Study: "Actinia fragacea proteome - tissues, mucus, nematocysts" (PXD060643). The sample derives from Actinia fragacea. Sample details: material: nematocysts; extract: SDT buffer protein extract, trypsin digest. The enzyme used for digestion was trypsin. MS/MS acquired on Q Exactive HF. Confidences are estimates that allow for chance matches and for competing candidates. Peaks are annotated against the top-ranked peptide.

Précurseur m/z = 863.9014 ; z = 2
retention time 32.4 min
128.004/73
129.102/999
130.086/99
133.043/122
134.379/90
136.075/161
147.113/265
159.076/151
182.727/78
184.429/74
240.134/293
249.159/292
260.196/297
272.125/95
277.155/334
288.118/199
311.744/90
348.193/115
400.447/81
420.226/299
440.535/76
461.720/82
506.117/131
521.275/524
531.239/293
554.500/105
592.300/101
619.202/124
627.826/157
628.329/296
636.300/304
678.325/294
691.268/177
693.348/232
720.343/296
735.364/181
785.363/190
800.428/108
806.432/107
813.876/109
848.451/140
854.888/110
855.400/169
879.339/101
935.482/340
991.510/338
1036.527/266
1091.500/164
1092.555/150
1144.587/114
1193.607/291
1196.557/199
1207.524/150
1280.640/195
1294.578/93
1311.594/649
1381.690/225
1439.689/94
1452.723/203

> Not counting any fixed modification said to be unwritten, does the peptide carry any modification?
Yes, this peptide has carbamidomethylation on C6 and carbamidomethylation on C13.

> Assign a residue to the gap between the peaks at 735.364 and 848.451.
A difference of 113.087 is observed; it matches leucine or isoleucine (L/I), residue mass 113.084.

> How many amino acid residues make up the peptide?
15 residues in total.

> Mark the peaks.
  147.113 y(1)
  260.196 y(2)
  420.226 y(3)
  521.275 y(4)
  636.300 y(5)
  735.364 y(6)
  848.451 y(7)
  935.482 y(8)
  1036.527 y(9)
  1196.557 y(10)
  1311.594 y(11)
  1439.689 y(12)
  720.343 y(12)++
  159.076 b(2)
  288.118 b(3)
  531.239 b(5)
  691.268 b(6)
  879.339 b(8)
  1091.500 b(10)
  129.102 y(1)-H2O
  130.086 y(1)-NH3
  854.888 precursor-H2O++
  133.043 imm(C(cam))

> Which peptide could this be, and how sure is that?
TGEKDC[Carbamidomethyl]TSLVDTC[Carbamidomethyl]LK
Match confidence: almost certain
Not ruled out: n/a

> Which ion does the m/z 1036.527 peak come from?
m/z 1036.527 is due to y(9), that is, the last 9 residues (TSLVDTCLK), charge 1+.

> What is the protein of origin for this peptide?
CD59 glycoprotein-like (LOC116291007, A0A6P8HMV9, Actinia tenebrosa), residues 35 to 49.

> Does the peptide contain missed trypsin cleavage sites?
1, on the C-terminal side of K4.